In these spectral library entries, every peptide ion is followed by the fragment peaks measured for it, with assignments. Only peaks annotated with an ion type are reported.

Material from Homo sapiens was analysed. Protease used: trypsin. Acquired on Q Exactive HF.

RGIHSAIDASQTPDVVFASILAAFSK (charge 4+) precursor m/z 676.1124
120.081 ... 100 (imm. F)
213.086 ... 76 (int(PD))
234.144 ... 18 (y2)
312.152 ... 22 (int(PDV))
425.728 ... 68 (b8^2+)
452.247 ... 15 (y4)
461.250 ... 25 (b9^2+)
464.265 ... 17 (b4)
495.753 ... 18 (b10-H2O^2+)
523.283 ... 23 (y5)
559.788 ... 47 (b11-H2O^2+)
568.796 ... 19 (b11^2+)
610.308 ... 19 (b12-H2O^2+)
619.319 ... 84 (b12^2+)
622.338 ... 15 (b6)
636.371 ... 43 (y6)
716.846 ... 19 (b14-NH3^2+)
725.359 ... 91 (b14^2+)
774.893 ... 24 (b15^2+)
824.413 ... 21 (b16^2+)
836.484 ... 27 (y8)
907.515 ... 23 (y9)
921.480 ... 16 (b9)
1008.509 ... 18 (b10)
1054.587 ... 50 (y10)
1237.617 ... 18 (b12)
Match confidence: near certain

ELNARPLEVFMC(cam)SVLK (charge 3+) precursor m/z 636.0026
120.081 ... 100 (imm. F)
129.102 ... 12 (y1-H2O)
147.113 ... 22 (y1)
215.139 ... 81 (a2)
260.196 ... 19 (y2)
292.076 ... 11 (int(MC(cam)))
339.168 ... 16 (b3-H2O)
359.266 ... 12 (y3)
446.300 ... 14 (y4)
566.301 ... 22 (b5-H2O)
606.326 ... 51 (y5)
737.365 ... 60 (y6)
832.432 ... 17 (y14^2+)
884.436 ... 39 (y7)
905.491 ... 70 (b8-H2O)
923.498 ... 16 (b8)
1004.546 ... 13 (b9-H2O)
Match confidence: near certain

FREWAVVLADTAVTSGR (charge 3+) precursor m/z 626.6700
120.081 ... 9 (imm. F)
173.092 ... 7 (int(TA))
175.119 ... 9 (y1)
185.164 ... 7 (int(VL-CO))
213.160 ... 8 (int(VL))
302.146 ... 7 (y3-NH3)
319.171 ... 9 (y3)
395.207 ... 9 (b6^2+)
420.216 ... 55 (y4)
501.280 ... 13 (b8^2+)
519.289 ... 73 (y5)
590.327 ... 38 (y6)
690.335 ... 41 (b5)
691.373 ... 54 (y7)
761.407 ... 11 (a6)
789.406 ... 100 (b6)
806.402 ... 48 (y8)
877.436 ... 48 (y9)
888.473 ... 100 (b7)
972.504 ... 12 (y10-H2O)
990.512 ... 16 (y10)
1001.561 ... 11 (b8)
Match confidence: near certain

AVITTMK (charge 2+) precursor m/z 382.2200
104.053 ... 21 (imm. M)
129.102 ... 31 (y1-H2O)
130.086 ... 8 (y1-NH3)
143.118 ... 100 (a2)
147.113 ... 35 (y1)
171.114 ... 26 (b2)
260.142 ... 5 (y2-H2O)
278.153 ... 21 (y2)
298.176 ... 20 (int(ITT-H2O))
316.187 ... 6 (int(ITT))
379.201 ... 20 (y3)
480.250 ... 33 (y4)
593.335 ... 40 (y5)
Match confidence: very likely